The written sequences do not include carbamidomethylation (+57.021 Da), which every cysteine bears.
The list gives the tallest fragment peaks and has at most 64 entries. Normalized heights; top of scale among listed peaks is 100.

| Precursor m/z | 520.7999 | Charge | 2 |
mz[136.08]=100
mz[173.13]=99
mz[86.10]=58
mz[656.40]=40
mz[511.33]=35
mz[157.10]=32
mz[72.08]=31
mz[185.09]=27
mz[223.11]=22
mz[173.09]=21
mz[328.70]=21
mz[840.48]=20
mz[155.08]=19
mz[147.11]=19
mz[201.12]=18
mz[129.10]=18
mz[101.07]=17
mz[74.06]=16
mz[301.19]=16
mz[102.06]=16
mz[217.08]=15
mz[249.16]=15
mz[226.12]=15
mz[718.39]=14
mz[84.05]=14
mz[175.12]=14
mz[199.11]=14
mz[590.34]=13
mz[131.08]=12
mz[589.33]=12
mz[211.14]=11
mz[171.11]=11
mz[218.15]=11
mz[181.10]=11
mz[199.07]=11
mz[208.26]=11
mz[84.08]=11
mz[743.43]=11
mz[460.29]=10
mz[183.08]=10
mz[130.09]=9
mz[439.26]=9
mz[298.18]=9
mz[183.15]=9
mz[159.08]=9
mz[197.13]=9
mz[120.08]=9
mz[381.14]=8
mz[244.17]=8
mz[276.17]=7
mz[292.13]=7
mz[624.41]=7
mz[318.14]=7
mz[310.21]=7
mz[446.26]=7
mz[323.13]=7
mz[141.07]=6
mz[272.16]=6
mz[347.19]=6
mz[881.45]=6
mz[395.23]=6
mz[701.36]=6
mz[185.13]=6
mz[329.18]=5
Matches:
1. TVPSPLVEAK	99%
PTMs: none
Elemental formula: C47H81N11O15
Precursor error: -5.9 ppm
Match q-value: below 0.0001
Ion assignments:
mz,ion
72.08,imm. V
74.06,a1
84.05,imm. E-H2O
84.08,imm. K-NH3
86.10,imm. L/I
102.06,imm. E
129.10,y1-H2O
130.09,y1-NH3
147.11,y1
173.13,a2
201.12,b2
218.15,y2
298.18,b3
310.21,int. PLV
328.70,y6++
329.18,y3-H2O
347.19,y3
395.23,int. PSPL
439.26,int. PLVE
446.26,y4
656.40,y6
743.43,y7
840.48,y8

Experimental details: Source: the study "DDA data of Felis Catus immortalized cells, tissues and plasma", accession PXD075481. Species of origin: Felis catus. Recorded for this sample: material: brain tissue; health: healthy. The proteins had been digested by trypsin. Spectra were recorded on Q Exactive HF using HCD fragmentation.